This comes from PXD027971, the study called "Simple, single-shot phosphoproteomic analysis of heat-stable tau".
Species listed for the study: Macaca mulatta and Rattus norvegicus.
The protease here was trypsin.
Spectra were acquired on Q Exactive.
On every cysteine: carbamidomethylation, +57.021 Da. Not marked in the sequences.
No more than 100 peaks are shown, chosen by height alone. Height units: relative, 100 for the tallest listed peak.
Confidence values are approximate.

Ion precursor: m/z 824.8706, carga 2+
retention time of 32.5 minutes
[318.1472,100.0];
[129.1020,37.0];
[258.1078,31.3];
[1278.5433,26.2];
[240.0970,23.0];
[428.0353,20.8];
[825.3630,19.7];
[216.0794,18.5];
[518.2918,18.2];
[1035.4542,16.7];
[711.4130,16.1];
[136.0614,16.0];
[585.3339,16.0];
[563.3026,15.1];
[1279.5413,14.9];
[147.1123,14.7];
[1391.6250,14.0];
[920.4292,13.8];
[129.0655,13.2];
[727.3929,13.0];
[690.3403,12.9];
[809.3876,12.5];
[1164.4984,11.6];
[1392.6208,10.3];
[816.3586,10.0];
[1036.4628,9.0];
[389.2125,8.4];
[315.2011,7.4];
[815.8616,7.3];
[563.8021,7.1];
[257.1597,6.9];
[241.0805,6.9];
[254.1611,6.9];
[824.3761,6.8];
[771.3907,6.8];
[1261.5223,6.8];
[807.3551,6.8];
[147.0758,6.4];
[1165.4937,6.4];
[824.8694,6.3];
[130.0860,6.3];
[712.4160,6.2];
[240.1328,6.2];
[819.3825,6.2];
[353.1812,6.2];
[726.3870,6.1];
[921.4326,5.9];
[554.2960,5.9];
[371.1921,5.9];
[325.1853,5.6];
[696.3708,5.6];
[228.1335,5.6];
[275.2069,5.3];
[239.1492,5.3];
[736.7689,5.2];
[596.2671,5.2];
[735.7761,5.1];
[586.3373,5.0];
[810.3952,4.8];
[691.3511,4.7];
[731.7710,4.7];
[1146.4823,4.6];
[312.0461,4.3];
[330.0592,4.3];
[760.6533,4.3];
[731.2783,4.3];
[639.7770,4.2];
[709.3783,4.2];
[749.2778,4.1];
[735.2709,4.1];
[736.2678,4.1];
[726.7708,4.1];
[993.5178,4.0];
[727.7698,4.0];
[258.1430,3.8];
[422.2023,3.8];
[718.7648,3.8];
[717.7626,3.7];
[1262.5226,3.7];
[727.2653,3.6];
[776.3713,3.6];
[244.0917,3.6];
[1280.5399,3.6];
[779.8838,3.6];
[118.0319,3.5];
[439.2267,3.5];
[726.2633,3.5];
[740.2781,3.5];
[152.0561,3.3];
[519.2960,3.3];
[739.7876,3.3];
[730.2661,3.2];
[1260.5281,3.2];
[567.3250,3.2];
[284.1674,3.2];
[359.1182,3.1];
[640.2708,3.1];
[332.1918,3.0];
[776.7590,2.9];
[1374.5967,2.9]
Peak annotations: 147.1123 is y1 +K | 275.2069 is y2 +K | 518.2918 is y5 +GGE | 690.3403 is y7 +GD | 819.3825 is y8 +E | 920.4292 is y9 +T | 1035.4542 is y10 +D | 1164.4984 is y11 +E | 1278.5433 is y12 +N | 639.7770 is y12^2 | 1391.6250 is y13 +I | 258.1078 is b2 +EQ | 371.1921 is b3 +I | 129.1020 is y1-18 | 130.0860 is y1-17 | 1146.4823 is y11-18 | 1260.5281 is y12-18 | 1261.5223 is y12-17 | 1374.5967 is y13-17 | 240.0970 is b2-18 | 241.0805 is b2-17 | 353.1812 is b3-18 | 596.2671 is b5-18 | 815.8616 is p-18^2 | 816.3586 is p-17^2 | 824.8694 is p^2 | 244.0917 is internal GGE | 359.1182 is internal NED | 519.2960 is y5 M+1 | 921.4326 is y9 M+1 | 1036.4628 is y10 M+1 | 1165.4937 is y11 M+1 | 1262.5226 is y12-17 M+1 | 1279.5413 is y12 M+1 | 1280.5399 is y12 M+2 | 1392.6208 is y13 M+1
Plausible peptides:
* EQINEDTEGDGGEKK 0.99
Chemical formula: C65H105N19O31; Matched intensity: 42%; Backbone bonds with an ion: 10 of 14; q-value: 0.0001; Neutral mass: 1647.727 Da; Order not shown by the fragments: E1-Q2, G9-D10, G11-E13